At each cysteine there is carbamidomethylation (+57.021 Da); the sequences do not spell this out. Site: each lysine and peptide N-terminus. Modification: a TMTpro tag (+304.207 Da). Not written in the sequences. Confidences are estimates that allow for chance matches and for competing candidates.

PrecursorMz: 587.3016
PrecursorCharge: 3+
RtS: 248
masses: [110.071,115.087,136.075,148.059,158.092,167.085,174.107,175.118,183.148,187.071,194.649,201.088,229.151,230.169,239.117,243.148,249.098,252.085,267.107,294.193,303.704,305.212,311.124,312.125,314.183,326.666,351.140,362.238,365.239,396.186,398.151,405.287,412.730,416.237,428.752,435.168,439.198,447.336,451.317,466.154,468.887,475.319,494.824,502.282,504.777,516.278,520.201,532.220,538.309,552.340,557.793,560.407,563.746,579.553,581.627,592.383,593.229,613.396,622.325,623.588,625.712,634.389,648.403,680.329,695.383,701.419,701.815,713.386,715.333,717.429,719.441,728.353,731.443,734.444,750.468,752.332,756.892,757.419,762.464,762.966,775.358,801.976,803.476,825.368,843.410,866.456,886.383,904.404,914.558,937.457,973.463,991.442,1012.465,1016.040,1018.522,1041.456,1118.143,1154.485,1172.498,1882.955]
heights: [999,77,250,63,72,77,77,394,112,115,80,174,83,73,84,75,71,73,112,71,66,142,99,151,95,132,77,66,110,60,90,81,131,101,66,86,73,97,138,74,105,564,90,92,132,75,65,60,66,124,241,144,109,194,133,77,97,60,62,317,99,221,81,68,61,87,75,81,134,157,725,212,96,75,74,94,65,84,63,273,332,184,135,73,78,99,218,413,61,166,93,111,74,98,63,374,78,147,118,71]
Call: GLIMHEEENLDR
Chance of being right: 99%
Mods: only the fixed ones | Chemical formula: C68[13C]7H123N19[15N]2O25S | Monoisotopic mass: 1758.8895 Da | Precursor error: -3.7 ppm | Matched intensity: 39% | Backbone bonds with an ion: 9 of 11 | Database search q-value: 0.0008 | Protein: Nesprin-2 (SYNE2, Q8WXH0) | Location: 5511-5522 | Protein's organism: Homo sapiens | Order not fixed by the main ion series: N9-D11
Fragment assignments:
110.07 Imm-H
158.09 y1-NH3
175.12 y1
305.21 intact tag
362.24 b1
398.15 int. MHE
428.75 b5^2
475.32 b2
557.79 b7^2
560.41 a3
581.63 precursor-NH3^3
622.33 b8^2
719.44 b4
775.36 y6
886.38 y7-H2O
904.40 y7
1041.46 y8
1154.49 y9-H2O
1172.50 y9

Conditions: Taxonomy: Homo sapiens. Conditions of this sample: run type: fraction series; material: spinal cord tissue; extract: high-pH reversed-phase peptide fraction; fraction: 49. Digested with trypsin. Mass spectrometer Orbitrap Astral, fragmentation HCD.